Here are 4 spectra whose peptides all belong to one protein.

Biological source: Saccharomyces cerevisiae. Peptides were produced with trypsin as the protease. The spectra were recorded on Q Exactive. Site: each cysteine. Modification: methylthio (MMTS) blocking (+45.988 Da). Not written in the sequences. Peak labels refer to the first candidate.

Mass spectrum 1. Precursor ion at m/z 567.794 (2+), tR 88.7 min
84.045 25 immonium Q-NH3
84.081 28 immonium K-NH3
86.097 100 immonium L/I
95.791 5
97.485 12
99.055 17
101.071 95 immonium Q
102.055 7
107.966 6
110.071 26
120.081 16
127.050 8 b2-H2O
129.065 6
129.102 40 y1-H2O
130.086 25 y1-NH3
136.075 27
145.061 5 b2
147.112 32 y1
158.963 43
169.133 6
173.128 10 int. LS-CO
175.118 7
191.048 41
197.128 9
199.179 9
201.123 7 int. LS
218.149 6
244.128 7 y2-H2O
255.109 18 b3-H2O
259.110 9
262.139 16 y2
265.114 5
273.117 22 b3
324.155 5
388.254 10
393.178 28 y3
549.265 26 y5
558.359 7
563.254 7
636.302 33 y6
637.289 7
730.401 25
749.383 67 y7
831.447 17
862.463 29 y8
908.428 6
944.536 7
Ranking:
1) GSQILSGVMDK (prob. 0.99)

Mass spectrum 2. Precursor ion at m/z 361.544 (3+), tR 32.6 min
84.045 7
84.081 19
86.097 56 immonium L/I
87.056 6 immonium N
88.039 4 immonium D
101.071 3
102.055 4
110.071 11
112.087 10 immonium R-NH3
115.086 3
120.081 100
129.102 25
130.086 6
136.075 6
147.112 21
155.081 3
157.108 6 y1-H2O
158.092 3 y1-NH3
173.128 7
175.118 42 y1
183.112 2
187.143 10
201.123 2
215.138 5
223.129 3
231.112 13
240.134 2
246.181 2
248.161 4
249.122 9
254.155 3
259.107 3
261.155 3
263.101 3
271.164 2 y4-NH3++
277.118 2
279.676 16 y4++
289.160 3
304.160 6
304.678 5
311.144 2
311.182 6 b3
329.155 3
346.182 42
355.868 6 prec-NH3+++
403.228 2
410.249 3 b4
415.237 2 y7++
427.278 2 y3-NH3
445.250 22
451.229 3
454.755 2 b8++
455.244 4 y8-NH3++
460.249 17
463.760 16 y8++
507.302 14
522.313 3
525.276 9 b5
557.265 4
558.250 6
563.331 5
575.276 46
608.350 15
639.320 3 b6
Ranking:
1) RPGVDNLRR (prob. 0.99)

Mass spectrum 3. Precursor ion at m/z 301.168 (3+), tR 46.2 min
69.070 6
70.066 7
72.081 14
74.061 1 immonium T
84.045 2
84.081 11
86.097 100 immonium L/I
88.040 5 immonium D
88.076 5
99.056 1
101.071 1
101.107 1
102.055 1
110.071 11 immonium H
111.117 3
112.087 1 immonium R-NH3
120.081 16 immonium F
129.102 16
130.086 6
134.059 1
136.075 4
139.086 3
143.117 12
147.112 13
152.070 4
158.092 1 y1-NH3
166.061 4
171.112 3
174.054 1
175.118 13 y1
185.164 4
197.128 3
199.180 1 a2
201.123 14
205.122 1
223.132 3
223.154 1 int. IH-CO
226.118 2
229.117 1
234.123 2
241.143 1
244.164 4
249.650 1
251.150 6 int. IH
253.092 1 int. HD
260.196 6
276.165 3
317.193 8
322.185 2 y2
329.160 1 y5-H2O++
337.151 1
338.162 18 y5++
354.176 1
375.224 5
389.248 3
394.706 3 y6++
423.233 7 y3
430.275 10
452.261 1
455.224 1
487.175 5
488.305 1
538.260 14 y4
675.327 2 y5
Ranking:
1) IIHDTFR (prob. 0.99)

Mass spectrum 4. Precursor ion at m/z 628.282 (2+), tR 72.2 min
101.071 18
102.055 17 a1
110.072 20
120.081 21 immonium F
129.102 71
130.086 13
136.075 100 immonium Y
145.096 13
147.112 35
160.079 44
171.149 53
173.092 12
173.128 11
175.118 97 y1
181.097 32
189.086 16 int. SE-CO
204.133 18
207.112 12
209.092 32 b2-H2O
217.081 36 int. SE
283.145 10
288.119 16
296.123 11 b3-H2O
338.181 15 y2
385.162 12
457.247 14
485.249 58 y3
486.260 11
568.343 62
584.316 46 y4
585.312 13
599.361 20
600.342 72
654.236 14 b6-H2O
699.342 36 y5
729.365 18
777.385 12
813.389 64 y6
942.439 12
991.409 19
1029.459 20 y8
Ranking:
1) EPSENDVFYR (prob. 0.99)

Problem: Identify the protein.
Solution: DNA-directed RNA polymerase III subunit RPC1 (RPO31, P04051).

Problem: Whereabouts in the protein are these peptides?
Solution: RPGVDNLRR (129-137), IIHDTFR (178-184), GSQILSGVMDK (656-666), EPSENDVFYR (1250-1259).

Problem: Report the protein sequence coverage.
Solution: covered=37; length=1460 residues; coverage=3%